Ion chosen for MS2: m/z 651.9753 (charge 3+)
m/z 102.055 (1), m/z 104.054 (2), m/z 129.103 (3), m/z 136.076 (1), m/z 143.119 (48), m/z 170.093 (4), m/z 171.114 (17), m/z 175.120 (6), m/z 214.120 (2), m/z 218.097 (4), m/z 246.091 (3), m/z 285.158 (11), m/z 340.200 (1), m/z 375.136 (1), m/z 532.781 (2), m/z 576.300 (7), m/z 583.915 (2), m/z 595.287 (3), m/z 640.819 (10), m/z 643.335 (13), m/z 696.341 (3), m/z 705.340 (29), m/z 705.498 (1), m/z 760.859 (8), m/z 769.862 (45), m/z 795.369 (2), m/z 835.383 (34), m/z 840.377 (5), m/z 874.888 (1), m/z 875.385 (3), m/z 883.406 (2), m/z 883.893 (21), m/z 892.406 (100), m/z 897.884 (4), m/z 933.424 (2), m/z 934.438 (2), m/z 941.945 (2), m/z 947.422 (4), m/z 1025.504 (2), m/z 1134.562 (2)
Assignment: AVNMEEESLRAEQYER, 0.99
Bond coverage: 11 of 15
Residues whose order the peaks leave open: L9-R10, A11-E12, Q13-E15
Peaks accounted for:
m/z 102.055 (1) (imm E), m/z 104.054 (2) (imm M), m/z 129.103 (3) (unknown), m/z 136.076 (1) (imm Y), m/z 143.119 (48) (a2), m/z 170.093 (4) (unknown), m/z 171.114 (17) (b2), m/z 175.120 (6) (y1), m/z 214.120 (2) (int(VN)), m/z 218.097 (4) (int(NM-28)), m/z 246.091 (3) (int(NM)), m/z 285.158 (11) (b3), m/z 340.200 (1) (unknown), m/z 375.136 (1) (int(NME)), m/z 532.781 (2) (y8^2+), m/z 576.300 (7) (y9^2+), m/z 583.915 (2) (unknown), m/z 595.287 (3) (y4), m/z 640.819 (10) (y10^2+), m/z 643.335 (13) (unknown), m/z 696.341 (3) (y11-18^2+), m/z 705.340 (29) (y11^2+), m/z 705.498 (1) (unknown), m/z 760.859 (8) (y12-18^2+), m/z 769.862 (45) (y12^2+), m/z 795.369 (2) (y6), m/z 835.383 (34) (y13^2+), m/z 840.377 (5) (unknown), m/z 874.888 (1) (unknown), m/z 875.385 (3) (unknown), m/z 883.406 (2) (y14-18^2+), m/z 883.893 (21) (y14-17^2+), m/z 892.406 (100) (y14^2+), m/z 897.884 (4) (unknown), m/z 933.424 (2) (y15-17^2+), m/z 934.438 (2) (y7-17), m/z 941.945 (2) (y15^2+), m/z 947.422 (4) (unknown), m/z 1025.504 (2) (unknown), m/z 1134.562 (2) (y9-17)

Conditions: Sample: Desulfofundulus sp. TPOSR. Digest: trypsin. The instrument was Orbitrap Exploris 480, and the fragmentation method was HCD.